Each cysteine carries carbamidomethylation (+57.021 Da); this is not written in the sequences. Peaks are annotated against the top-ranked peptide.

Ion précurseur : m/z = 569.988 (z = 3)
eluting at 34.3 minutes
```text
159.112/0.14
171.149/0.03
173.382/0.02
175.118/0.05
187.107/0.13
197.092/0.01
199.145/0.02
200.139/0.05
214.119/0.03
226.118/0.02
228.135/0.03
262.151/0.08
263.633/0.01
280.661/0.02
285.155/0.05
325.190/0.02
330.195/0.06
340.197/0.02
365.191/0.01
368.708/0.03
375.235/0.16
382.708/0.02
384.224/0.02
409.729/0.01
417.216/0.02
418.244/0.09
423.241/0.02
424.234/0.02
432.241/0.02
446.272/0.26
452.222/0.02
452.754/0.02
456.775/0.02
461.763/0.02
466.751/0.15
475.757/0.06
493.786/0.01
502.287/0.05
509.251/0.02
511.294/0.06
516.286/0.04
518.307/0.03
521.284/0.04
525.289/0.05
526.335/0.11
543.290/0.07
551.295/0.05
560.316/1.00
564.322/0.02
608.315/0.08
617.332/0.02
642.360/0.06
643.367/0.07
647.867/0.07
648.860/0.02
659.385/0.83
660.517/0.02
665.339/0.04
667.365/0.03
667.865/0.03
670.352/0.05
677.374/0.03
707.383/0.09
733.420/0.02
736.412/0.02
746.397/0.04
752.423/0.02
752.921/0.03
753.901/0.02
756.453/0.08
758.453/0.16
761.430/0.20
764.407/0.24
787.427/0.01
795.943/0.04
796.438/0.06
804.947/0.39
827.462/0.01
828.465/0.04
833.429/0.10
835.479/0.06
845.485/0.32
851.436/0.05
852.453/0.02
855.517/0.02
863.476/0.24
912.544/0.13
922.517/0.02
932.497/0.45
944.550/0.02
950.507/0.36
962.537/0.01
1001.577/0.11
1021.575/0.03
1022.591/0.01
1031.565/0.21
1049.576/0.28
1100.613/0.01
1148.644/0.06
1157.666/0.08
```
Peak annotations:
* 175.118 = y1 +R
* 262.151 = y2 +S
* 375.235 = y3 +L
* 446.272 = y4 +A
* 560.316 = y5 +N
* 280.661 = y5(2+)
* 659.385 = y6 +V
* 330.195 = y6(2+)
* 758.453 = y7 +V
* 845.485 = y8 +S
* 944.550 = y9 +V
* 1001.577 = y10 +G
* 1157.666 = y12 +GV
* 647.867 = y13(2+) +H
* 761.430 = y16(2+) +GGL
* 804.947 = y17(2+) +S
* 187.107 = b2 +VS
* 551.295 = b6
* 608.315 = b7 +G
* 707.383 = b8 +V
* 764.407 = b9 +G
* 382.708 = b9(2+)
* 863.476 = b10 +V
* 432.241 = b10(2+)
* 950.507 = b11 +S
* 475.757 = b11(2+)
* 1049.576 = b12 +V
* 525.289 = b12(2+)
* 1148.644 = b13 +V
* 667.365 = b15(2+) +NA
* 543.290 = y5-NH3
* 642.360 = y6-NH3
* 828.465 = y8-NH3
* 752.423 = y16-H2O(2+)
* 752.921 = y16-NH3(2+)
* 795.943 = y17-H2O(2+)
* 796.438 = y17-NH3(2+)
* 226.118 = b3-H2O
* 746.397 = b9-H2O
* 932.497 = b11-H2O
* 466.751 = b11-H2O(2+)
* 1031.565 = b12-H2O
* 516.286 = b12-H2O(2+)
* 159.112 = a2
* 736.412 = a9
* 835.479 = a10
* 922.517 = a11
* 1021.575 = a12
* 171.149 = internal-VV-CO
* 199.145 = internal-VV
* 214.119 = internal-VN
* 228.135 = internal-GGL
* 285.155 = internal-VNA
* 365.191 = internal-GGLH
* 384.224 = internal-VVNA
* 667.865 = b15(2+) isotope
Best candidate: VSGGLHGVGVSVVNALSR
Estimated confidence: 0.99
Runners-up: none
Calculated monoisotopic mass: 1706.9428 Da; Cleavages seen: 15 of 17; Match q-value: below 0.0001; Precursor neutral mass: 1706.942 Da; Stretches of unproven order: G3-L5

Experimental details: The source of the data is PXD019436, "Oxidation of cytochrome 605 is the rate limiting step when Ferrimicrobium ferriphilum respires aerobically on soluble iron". Sample source (organism): Ferrimicrobium acidiphilum DSM 19497. Conditions of this sample: strain: DSM 19497; material: cells. Peptides were produced with trypsin as the protease. Mass spectrometer Orbitrap Fusion, fragmentation HCD.